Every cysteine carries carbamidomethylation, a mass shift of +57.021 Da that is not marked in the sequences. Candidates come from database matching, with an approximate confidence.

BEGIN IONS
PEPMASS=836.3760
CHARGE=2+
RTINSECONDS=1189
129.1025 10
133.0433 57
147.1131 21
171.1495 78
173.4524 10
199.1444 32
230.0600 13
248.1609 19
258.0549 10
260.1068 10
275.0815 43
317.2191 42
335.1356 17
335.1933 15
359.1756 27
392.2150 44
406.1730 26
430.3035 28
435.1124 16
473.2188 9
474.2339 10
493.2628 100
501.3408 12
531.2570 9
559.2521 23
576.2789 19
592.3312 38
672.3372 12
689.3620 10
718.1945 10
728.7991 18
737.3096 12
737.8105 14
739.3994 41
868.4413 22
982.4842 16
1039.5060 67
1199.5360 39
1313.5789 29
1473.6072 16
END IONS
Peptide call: VVCNCGNEFVTGSTK [confident]
Chemical formula: C68H110N20O25S2 | Theoretical neutral mass: 1670.7392 Da | Share of listed intensity explained: 76% | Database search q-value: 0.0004
Peak labels: 493.2628 y5, 171.1495 a2, 1039.5060 y10, 133.0433 imm C(cam), 392.2150 y4, 275.0815 internal CN, 739.3994 y7, 1199.5360 y11, 592.3312 y6, 199.1444 b2, 1313.5789 y12, 359.1756 b3, 868.4413 y8, 147.1131 y1, 248.1609 y2, 728.7991 y13-NH3++, 435.1124 internal CNC, 1473.6072 y13, 982.4842 y9, 335.1933 y3, 737.8105 y13++ M+1, 737.3096 y13++, 129.1025 y1-H2O, 260.1068 internal VC, 473.2188 b4

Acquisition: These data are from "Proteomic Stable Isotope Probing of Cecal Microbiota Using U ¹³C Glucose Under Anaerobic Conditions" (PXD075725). Experimental condition: organism: mouse cecal microbiota; treatment: 100% U-13C glucose labelling; medium: deoxygenated M9 medium with 0.3 g/L sodium thioglycolate; setting: anaerobic incubation. Enzymatic digestion was performed using trypsin. Note that the data were acquired on Orbitrap Fusion Lumos with HCD fragmentation.